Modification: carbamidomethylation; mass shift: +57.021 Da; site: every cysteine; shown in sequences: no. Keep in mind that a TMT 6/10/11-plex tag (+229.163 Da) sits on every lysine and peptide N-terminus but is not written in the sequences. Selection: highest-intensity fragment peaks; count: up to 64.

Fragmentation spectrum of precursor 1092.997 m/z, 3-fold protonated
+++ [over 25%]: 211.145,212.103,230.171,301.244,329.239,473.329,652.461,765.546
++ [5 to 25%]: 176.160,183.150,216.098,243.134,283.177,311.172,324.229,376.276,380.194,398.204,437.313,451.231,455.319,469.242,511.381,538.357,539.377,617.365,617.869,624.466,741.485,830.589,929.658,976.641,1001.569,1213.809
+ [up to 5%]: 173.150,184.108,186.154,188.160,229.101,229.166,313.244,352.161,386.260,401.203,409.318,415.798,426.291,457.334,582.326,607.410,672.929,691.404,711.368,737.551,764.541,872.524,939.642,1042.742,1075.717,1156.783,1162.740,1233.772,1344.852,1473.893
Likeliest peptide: VPLLLPNVSALESQIEMGNIVKPK
Confidence: almost certain
Share of listed intensity explained: 86%
Bond coverage: 18 of 23
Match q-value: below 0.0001
Order taken from the database: P6-N7, L11-I15
Fragment assignments:
- 183.150: int. PL-CO
- 184.108: int. PN-CO
- 211.145: int. PL
- 212.103: int. PN
- 216.098: int. SQ
- 230.171: tag ion
- 243.134: int. LE
- 301.244: a1+
- 311.172: int. PNV
- 324.229: int. PLL
- 329.239: b1+
- 376.276: y1+
- 398.204: int. PNVS
- 401.203: int. SALE
- 415.798: y3++
- 426.291: b2+
- 437.313: int. PLLL
- 455.319: y2-H2O+
- 457.334: int. VK
- 469.242: int. PNVSA
- 473.329: y2+
- 511.381: a3+
- 539.377: b3+
- 582.326: int. PNVSAL
- 607.410: y7++
- 624.466: a4+
- 652.461: b4+
- 672.929: y8++
- 737.551: a5+
- 765.546: b5+
- 830.589: y3+
- 929.658: y4+
- 976.641: b7+
- 1042.742: y5+
- 1075.717: b8+
- 1156.783: y6+
- 1162.740: b9+
- 1213.809: y7+
- 1233.772: b10+
- 1344.852: y8+
- 1473.893: y9+

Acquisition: Sample: Mus musculus. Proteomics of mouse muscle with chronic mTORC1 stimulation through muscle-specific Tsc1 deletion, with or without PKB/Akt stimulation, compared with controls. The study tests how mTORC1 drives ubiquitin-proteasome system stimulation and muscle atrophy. Digestion: trypsin. Mass spectrometer: Q Exactive HF.